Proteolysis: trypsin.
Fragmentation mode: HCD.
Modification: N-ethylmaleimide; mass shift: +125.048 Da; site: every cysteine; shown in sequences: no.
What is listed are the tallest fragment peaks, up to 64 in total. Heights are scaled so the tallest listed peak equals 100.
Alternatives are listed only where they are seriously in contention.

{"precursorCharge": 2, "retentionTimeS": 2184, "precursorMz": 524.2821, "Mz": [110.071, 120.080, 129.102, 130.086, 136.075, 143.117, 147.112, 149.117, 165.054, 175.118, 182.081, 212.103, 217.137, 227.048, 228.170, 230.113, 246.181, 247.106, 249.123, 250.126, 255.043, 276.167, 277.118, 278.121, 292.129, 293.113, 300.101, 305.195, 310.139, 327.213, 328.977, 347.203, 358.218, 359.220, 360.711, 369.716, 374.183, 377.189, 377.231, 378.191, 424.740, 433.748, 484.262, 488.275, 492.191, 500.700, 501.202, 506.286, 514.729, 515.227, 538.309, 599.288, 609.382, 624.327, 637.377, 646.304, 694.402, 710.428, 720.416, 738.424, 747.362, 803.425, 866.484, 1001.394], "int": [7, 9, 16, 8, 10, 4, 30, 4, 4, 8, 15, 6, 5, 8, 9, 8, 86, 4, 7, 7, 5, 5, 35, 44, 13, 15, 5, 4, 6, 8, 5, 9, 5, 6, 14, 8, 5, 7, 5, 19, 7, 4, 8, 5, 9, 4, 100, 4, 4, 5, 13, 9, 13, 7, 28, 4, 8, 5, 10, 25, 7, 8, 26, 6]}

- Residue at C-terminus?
  Tyrosine, symbol Y.

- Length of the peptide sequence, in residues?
  Length: 9 residues.

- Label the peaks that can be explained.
  182.08 = y1, 310.14 = y2, 327.21 = b3, 538.31 = b5, 637.38 = b6, 738.42 = b7, 369.72 = b7++, 866.48 = b8, 433.75 = b8++, 292.13 = y2-H2O, 293.11 = y2-NH3, 720.42 = b7-H2O, 360.71 = b7-H2O++, 424.74 = b8-H2O++, 143.12 = a2, 609.38 = a6, 710.43 = a7, 136.08 = imm. Y

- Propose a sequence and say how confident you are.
  GLRPNVTQY
Confidence: 0.99

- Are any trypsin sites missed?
  None present.

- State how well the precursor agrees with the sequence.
  Since the calculated m/z is 524.2827, the error works out to -1.2 ppm.

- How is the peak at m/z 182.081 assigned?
  Peak at m/z 182.081, assigned y1: the last residue (Y), charge 1+.